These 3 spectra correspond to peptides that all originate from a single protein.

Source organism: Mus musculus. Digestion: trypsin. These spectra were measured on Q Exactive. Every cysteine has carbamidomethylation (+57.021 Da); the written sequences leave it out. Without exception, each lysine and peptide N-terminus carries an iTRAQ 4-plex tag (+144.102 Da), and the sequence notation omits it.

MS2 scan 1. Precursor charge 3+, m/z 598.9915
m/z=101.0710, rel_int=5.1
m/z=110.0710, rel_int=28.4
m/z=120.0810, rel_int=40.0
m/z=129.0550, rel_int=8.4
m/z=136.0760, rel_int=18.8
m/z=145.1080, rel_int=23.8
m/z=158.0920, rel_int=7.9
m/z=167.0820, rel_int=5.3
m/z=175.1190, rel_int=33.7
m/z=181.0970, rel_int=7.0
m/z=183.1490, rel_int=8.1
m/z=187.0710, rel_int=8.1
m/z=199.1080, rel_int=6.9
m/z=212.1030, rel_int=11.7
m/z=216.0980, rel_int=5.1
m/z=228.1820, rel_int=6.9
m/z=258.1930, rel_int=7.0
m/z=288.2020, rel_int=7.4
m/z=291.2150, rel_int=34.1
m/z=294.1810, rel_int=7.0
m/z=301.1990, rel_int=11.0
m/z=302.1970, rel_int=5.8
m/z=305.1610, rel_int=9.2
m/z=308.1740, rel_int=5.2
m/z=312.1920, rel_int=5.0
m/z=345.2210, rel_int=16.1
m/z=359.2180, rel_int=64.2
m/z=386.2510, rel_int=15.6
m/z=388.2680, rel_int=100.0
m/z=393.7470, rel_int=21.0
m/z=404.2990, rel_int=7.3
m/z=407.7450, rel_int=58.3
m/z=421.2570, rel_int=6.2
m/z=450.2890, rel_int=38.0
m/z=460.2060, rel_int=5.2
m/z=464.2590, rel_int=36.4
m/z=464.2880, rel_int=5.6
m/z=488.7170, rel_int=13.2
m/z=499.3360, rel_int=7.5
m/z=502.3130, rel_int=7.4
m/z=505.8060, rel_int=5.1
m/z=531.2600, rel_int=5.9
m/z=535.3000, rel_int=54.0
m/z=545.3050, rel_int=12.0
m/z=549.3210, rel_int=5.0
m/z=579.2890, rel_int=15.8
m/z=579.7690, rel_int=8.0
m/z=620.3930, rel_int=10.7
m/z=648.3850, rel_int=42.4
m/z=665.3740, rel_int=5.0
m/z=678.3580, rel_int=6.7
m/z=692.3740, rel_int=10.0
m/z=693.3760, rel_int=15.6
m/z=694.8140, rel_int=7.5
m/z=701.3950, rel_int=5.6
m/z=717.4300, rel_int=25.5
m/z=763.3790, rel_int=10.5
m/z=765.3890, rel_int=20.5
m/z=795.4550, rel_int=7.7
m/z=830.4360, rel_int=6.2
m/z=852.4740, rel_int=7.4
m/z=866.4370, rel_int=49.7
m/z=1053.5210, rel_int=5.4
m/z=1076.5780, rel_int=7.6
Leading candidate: YLNIFGESQPNPK
Probability correct: 99%
Peak identities:
m/z=101.0710, rel_int=5.1, label=Q immonium
m/z=110.0710, rel_int=28.4, label=unassigned
m/z=120.0810, rel_int=40.0, label=F immonium
m/z=129.0550, rel_int=8.4, label=unassigned
m/z=136.0760, rel_int=18.8, label=Y immonium
m/z=145.1080, rel_int=23.8, label=cleaved tag
m/z=158.0920, rel_int=7.9, label=unassigned
m/z=167.0820, rel_int=5.3, label=unassigned
m/z=175.1190, rel_int=33.7, label=unassigned
m/z=181.0970, rel_int=7.0, label=unassigned
m/z=183.1490, rel_int=8.1, label=unassigned
m/z=187.0710, rel_int=8.1, label=unassigned
m/z=199.1080, rel_int=6.9, label=unassigned
m/z=212.1030, rel_int=11.7, label=unassigned
m/z=216.0980, rel_int=5.1, label=unassigned
m/z=228.1820, rel_int=6.9, label=unassigned
m/z=258.1930, rel_int=7.0, label=unassigned
m/z=288.2020, rel_int=7.4, label=unassigned
m/z=291.2150, rel_int=34.1, label=y1
m/z=294.1810, rel_int=7.0, label=unassigned
m/z=301.1990, rel_int=11.0, label=unassigned
m/z=302.1970, rel_int=5.8, label=unassigned
m/z=305.1610, rel_int=9.2, label=unassigned
m/z=308.1740, rel_int=5.2, label=b1
m/z=312.1920, rel_int=5.0, label=unassigned
m/z=345.2210, rel_int=16.1, label=unassigned
m/z=359.2180, rel_int=64.2, label=unassigned
m/z=386.2510, rel_int=15.6, label=unassigned
m/z=388.2680, rel_int=100.0, label=y2
m/z=393.7470, rel_int=21.0, label=unassigned
m/z=404.2990, rel_int=7.3, label=unassigned
m/z=407.7450, rel_int=58.3, label=unassigned
m/z=421.2570, rel_int=6.2, label=b2
m/z=450.2890, rel_int=38.0, label=unassigned
m/z=460.2060, rel_int=5.2, label=unassigned
m/z=464.2590, rel_int=36.4, label=unassigned
m/z=464.2880, rel_int=5.6, label=unassigned
m/z=488.7170, rel_int=13.2, label=unassigned
m/z=499.3360, rel_int=7.5, label=unassigned
m/z=502.3130, rel_int=7.4, label=y3
m/z=505.8060, rel_int=5.1, label=unassigned
m/z=531.2600, rel_int=5.9, label=unassigned
m/z=535.3000, rel_int=54.0, label=b3
m/z=545.3050, rel_int=12.0, label=unassigned
m/z=549.3210, rel_int=5.0, label=unassigned
m/z=579.2890, rel_int=15.8, label=unassigned
m/z=579.7690, rel_int=8.0, label=unassigned
m/z=620.3930, rel_int=10.7, label=a4
m/z=648.3850, rel_int=42.4, label=b4
m/z=665.3740, rel_int=5.0, label=unassigned
m/z=678.3580, rel_int=6.7, label=unassigned
m/z=692.3740, rel_int=10.0, label=unassigned
m/z=693.3760, rel_int=15.6, label=unassigned
m/z=694.8140, rel_int=7.5, label=unassigned
m/z=701.3950, rel_int=5.6, label=unassigned
m/z=717.4300, rel_int=25.5, label=unassigned
m/z=763.3790, rel_int=10.5, label=unassigned
m/z=765.3890, rel_int=20.5, label=unassigned
m/z=795.4550, rel_int=7.7, label=b5
m/z=830.4360, rel_int=6.2, label=unassigned
m/z=852.4740, rel_int=7.4, label=b6
m/z=866.4370, rel_int=49.7, label=unassigned
m/z=1053.5210, rel_int=5.4, label=unassigned
m/z=1076.5780, rel_int=7.6, label=unassigned

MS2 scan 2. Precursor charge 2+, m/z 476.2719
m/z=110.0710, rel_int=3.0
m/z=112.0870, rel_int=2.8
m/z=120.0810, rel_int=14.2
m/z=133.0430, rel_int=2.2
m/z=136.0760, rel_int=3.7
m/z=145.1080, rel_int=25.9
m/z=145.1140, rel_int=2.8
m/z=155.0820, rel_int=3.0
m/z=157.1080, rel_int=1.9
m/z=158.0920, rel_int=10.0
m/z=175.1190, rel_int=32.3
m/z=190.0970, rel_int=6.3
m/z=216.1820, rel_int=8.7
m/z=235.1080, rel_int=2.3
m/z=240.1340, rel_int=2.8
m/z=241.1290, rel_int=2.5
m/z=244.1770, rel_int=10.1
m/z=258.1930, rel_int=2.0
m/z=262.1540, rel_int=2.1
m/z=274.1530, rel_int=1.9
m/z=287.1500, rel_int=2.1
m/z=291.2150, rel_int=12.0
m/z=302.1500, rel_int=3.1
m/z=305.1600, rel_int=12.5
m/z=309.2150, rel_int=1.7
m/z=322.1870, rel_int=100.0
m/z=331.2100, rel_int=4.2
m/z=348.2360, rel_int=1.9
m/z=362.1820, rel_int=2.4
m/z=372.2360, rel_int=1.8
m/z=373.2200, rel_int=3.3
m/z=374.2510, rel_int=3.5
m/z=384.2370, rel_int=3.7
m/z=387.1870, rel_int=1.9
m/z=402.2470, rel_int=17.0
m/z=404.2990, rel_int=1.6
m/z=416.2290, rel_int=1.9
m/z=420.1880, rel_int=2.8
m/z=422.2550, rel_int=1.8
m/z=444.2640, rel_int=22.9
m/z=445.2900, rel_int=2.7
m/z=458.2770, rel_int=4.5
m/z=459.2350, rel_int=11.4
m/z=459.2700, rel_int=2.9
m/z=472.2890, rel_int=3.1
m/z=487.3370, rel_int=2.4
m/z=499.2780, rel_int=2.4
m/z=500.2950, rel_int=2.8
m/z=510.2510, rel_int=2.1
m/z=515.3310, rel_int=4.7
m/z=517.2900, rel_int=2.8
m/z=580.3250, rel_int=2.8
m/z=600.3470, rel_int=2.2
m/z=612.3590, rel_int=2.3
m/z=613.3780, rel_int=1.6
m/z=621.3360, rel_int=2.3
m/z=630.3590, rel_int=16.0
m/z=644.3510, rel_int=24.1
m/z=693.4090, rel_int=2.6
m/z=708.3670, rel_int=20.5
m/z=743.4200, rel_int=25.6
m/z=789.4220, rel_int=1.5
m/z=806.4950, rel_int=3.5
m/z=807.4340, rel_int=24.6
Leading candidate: VSAIDFR
Probability correct: 99%
Peak identities:
m/z=110.0710, rel_int=3.0, label=unassigned
m/z=112.0870, rel_int=2.8, label=R-NH3 immonium
m/z=120.0810, rel_int=14.2, label=F immonium
m/z=133.0430, rel_int=2.2, label=unassigned
m/z=136.0760, rel_int=3.7, label=unassigned
m/z=145.1080, rel_int=25.9, label=cleaved tag
m/z=145.1140, rel_int=2.8, label=unassigned
m/z=155.0820, rel_int=3.0, label=unassigned
m/z=157.1080, rel_int=1.9, label=y1-H2O
m/z=158.0920, rel_int=10.0, label=y1-NH3
m/z=175.1190, rel_int=32.3, label=y1
m/z=190.0970, rel_int=6.3, label=unassigned
m/z=216.1820, rel_int=8.7, label=a1
m/z=235.1080, rel_int=2.3, label=unassigned
m/z=240.1340, rel_int=2.8, label=unassigned
m/z=241.1290, rel_int=2.5, label=unassigned
m/z=244.1770, rel_int=10.1, label=b1
m/z=258.1930, rel_int=2.0, label=unassigned
m/z=262.1540, rel_int=2.1, label=unassigned
m/z=274.1530, rel_int=1.9, label=unassigned
m/z=287.1500, rel_int=2.1, label=unassigned
m/z=291.2150, rel_int=12.0, label=unassigned
m/z=302.1500, rel_int=3.1, label=unassigned
m/z=305.1600, rel_int=12.5, label=y2-NH3
m/z=309.2150, rel_int=1.7, label=unassigned
m/z=322.1870, rel_int=100.0, label=y2
m/z=331.2100, rel_int=4.2, label=b2
m/z=348.2360, rel_int=1.9, label=unassigned
m/z=362.1820, rel_int=2.4, label=unassigned
m/z=372.2360, rel_int=1.8, label=unassigned
m/z=373.2200, rel_int=3.3, label=unassigned
m/z=374.2510, rel_int=3.5, label=a3
m/z=384.2370, rel_int=3.7, label=b3-H2O
m/z=387.1870, rel_int=1.9, label=SAID internal
m/z=402.2470, rel_int=17.0, label=b3
m/z=404.2990, rel_int=1.6, label=unassigned
m/z=416.2290, rel_int=1.9, label=unassigned
m/z=420.1880, rel_int=2.8, label=y3-NH3
m/z=422.2550, rel_int=1.8, label=unassigned
m/z=444.2640, rel_int=22.9, label=unassigned
m/z=445.2900, rel_int=2.7, label=unassigned
m/z=458.2770, rel_int=4.5, label=unassigned
m/z=459.2350, rel_int=11.4, label=unassigned
m/z=459.2700, rel_int=2.9, label=unassigned
m/z=472.2890, rel_int=3.1, label=unassigned
m/z=487.3370, rel_int=2.4, label=a4
m/z=499.2780, rel_int=2.4, label=unassigned
m/z=500.2950, rel_int=2.8, label=unassigned
m/z=510.2510, rel_int=2.1, label=unassigned
m/z=515.3310, rel_int=4.7, label=b4
m/z=517.2900, rel_int=2.8, label=unassigned
m/z=580.3250, rel_int=2.8, label=unassigned
m/z=600.3470, rel_int=2.2, label=unassigned
m/z=612.3590, rel_int=2.3, label=unassigned
m/z=613.3780, rel_int=1.6, label=unassigned
m/z=621.3360, rel_int=2.3, label=y5
m/z=630.3590, rel_int=16.0, label=b5
m/z=644.3510, rel_int=24.1, label=unassigned
m/z=693.4090, rel_int=2.6, label=unassigned
m/z=708.3670, rel_int=20.5, label=y6
m/z=743.4200, rel_int=25.6, label=unassigned
m/z=789.4220, rel_int=1.5, label=unassigned
m/z=806.4950, rel_int=3.5, label=unassigned
m/z=807.4340, rel_int=24.6, label=unassigned

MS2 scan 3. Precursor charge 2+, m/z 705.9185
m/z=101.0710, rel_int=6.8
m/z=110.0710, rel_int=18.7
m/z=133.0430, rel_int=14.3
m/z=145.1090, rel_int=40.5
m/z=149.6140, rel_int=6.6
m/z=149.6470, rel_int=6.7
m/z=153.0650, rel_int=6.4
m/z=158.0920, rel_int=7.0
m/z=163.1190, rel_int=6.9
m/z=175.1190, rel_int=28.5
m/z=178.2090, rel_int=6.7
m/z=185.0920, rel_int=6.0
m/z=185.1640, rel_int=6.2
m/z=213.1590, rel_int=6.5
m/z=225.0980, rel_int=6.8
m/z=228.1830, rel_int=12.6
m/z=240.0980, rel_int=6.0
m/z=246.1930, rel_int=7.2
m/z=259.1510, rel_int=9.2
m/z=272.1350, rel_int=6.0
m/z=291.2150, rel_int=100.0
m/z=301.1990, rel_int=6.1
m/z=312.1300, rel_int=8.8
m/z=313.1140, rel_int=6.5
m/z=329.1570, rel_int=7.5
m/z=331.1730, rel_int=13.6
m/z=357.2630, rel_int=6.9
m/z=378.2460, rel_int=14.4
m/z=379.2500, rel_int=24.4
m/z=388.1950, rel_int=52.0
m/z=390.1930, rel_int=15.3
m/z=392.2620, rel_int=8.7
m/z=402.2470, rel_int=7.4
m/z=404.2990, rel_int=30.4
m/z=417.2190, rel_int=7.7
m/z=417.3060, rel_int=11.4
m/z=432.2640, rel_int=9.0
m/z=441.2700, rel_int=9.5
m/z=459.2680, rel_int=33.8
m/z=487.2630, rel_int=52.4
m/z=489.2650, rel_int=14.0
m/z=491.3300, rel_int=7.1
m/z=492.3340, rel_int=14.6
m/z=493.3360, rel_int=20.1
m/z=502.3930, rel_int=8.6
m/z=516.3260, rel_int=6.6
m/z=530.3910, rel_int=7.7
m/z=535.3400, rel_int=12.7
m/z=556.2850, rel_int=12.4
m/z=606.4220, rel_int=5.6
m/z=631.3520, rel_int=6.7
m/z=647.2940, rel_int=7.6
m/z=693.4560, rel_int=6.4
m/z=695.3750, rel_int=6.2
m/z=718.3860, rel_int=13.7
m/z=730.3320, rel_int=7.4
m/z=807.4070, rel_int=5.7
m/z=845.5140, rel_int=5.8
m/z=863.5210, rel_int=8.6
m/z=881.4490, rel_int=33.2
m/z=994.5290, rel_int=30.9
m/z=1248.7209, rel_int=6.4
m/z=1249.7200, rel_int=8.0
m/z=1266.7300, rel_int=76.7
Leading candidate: KIYSTLAGNR
Probability correct: 99%
Peak identities:
m/z=101.0710, rel_int=6.8, label=unassigned
m/z=110.0710, rel_int=18.7, label=unassigned
m/z=133.0430, rel_int=14.3, label=unassigned
m/z=145.1090, rel_int=40.5, label=cleaved tag
m/z=149.6140, rel_int=6.6, label=unassigned
m/z=149.6470, rel_int=6.7, label=unassigned
m/z=153.0650, rel_int=6.4, label=unassigned
m/z=158.0920, rel_int=7.0, label=y1-NH3
m/z=163.1190, rel_int=6.9, label=unassigned
m/z=175.1190, rel_int=28.5, label=y1
m/z=178.2090, rel_int=6.7, label=unassigned
m/z=185.0920, rel_int=6.0, label=unassigned
m/z=185.1640, rel_int=6.2, label=unassigned
m/z=213.1590, rel_int=6.5, label=unassigned
m/z=225.0980, rel_int=6.8, label=unassigned
m/z=228.1830, rel_int=12.6, label=unassigned
m/z=240.0980, rel_int=6.0, label=unassigned
m/z=246.1930, rel_int=7.2, label=unassigned
m/z=259.1510, rel_int=9.2, label=unassigned
m/z=272.1350, rel_int=6.0, label=y2-NH3
m/z=291.2150, rel_int=100.0, label=unassigned
m/z=301.1990, rel_int=6.1, label=unassigned
m/z=312.1300, rel_int=8.8, label=unassigned
m/z=313.1140, rel_int=6.5, label=unassigned
m/z=329.1570, rel_int=7.5, label=y3-NH3
m/z=331.1730, rel_int=13.6, label=unassigned
m/z=357.2630, rel_int=6.9, label=unassigned
m/z=378.2460, rel_int=14.4, label=unassigned
m/z=379.2500, rel_int=24.4, label=unassigned
m/z=388.1950, rel_int=52.0, label=unassigned
m/z=390.1930, rel_int=15.3, label=unassigned
m/z=392.2620, rel_int=8.7, label=unassigned
m/z=402.2470, rel_int=7.4, label=unassigned
m/z=404.2990, rel_int=30.4, label=unassigned
m/z=417.2190, rel_int=7.7, label=y4
m/z=417.3060, rel_int=11.4, label=b1
m/z=432.2640, rel_int=9.0, label=b5-H2O^2+
m/z=441.2700, rel_int=9.5, label=b5^2+
m/z=459.2680, rel_int=33.8, label=unassigned
m/z=487.2630, rel_int=52.4, label=unassigned
m/z=489.2650, rel_int=14.0, label=unassigned
m/z=491.3300, rel_int=7.1, label=unassigned
m/z=492.3340, rel_int=14.6, label=unassigned
m/z=493.3360, rel_int=20.1, label=unassigned
m/z=502.3930, rel_int=8.6, label=a2
m/z=516.3260, rel_int=6.6, label=unassigned
m/z=530.3910, rel_int=7.7, label=b2
m/z=535.3400, rel_int=12.7, label=unassigned
m/z=556.2850, rel_int=12.4, label=unassigned
m/z=606.4220, rel_int=5.6, label=unassigned
m/z=631.3520, rel_int=6.7, label=y6
m/z=647.2940, rel_int=7.6, label=unassigned
m/z=693.4560, rel_int=6.4, label=b3
m/z=695.3750, rel_int=6.2, label=unassigned
m/z=718.3860, rel_int=13.7, label=y7
m/z=730.3320, rel_int=7.4, label=unassigned
m/z=807.4070, rel_int=5.7, label=unassigned
m/z=845.5140, rel_int=5.8, label=unassigned
m/z=863.5210, rel_int=8.6, label=b5-H2O
m/z=881.4490, rel_int=33.2, label=y8
m/z=994.5290, rel_int=30.9, label=y9
m/z=1248.7209, rel_int=6.4, label=unassigned
m/z=1249.7200, rel_int=8.0, label=unassigned
m/z=1266.7300, rel_int=76.7, label=unassigned

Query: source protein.
Electrogenic aspartate/glutamate antiporter SLC25A13, mitochondrial (Slc25a13, Q9QXX4).

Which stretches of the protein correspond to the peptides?
YLNIFGESQPNPK (44-56), VSAIDFR (178-184), KIYSTLAGNR (235-244).

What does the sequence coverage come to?
Of the 676 residues in the protein, the peptides cover 30, or 4%.